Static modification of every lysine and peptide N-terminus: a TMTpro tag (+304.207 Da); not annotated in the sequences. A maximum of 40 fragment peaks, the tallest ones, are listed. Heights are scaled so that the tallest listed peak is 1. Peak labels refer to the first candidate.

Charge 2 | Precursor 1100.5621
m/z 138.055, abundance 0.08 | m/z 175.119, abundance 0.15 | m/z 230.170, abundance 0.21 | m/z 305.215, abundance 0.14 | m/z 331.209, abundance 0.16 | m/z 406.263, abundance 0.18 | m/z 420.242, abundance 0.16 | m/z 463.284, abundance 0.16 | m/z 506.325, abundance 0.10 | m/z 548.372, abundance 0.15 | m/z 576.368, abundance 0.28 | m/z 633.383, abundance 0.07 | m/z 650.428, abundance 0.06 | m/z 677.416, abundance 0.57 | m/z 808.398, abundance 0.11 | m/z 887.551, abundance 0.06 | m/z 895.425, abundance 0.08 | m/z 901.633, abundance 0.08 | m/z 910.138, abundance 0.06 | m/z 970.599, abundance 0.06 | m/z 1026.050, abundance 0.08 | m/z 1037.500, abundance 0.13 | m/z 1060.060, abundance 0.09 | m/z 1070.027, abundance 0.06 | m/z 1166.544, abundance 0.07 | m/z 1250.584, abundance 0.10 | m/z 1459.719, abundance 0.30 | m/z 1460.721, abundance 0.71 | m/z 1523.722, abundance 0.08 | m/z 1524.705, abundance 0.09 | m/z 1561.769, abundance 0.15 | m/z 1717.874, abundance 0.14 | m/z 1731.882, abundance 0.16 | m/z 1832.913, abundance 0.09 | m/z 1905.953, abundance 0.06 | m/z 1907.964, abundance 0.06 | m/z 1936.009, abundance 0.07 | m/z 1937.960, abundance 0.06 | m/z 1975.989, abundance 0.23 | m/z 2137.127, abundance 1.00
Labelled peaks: 175.119 [y1+] | 305.215 [cleaved tag] | 331.209 [y3+] | 406.263 [b1+] | 463.284 [b2+] | 548.372 [a3+] | 576.368 [b3+] | 677.416 [b4+] | 808.398 [y8+] | 887.551 [b6+] | 895.425 [y9+] | 1037.500 [y11+] | 1166.544 [y12+] | 1459.719 [y15-CH4SO+] | 1523.722 [y15+]
Candidate peptides:
1. TGLTPLM[Oxidation]EAASGGYAEVGR [0.99]
Modified residues: oxidation on M7 | Chemical formula: C88[13C]7H155N23[15N]2O32S | Calculated mass: 2199.1166 Da | Precursor error: -3.2 ppm | Measured neutral mass: 2199.110 Da | Order taken from the database: P5-L6, G12-E16, V17-G18

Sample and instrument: Taxon: Mus musculus. Experimental condition: strain: C57BL/6J; genotype: wild type; mixed in run: ages 6, 15, 24 and 30 months. The protease used was trypsin. Instrument = Orbitrap Fusion Lumos.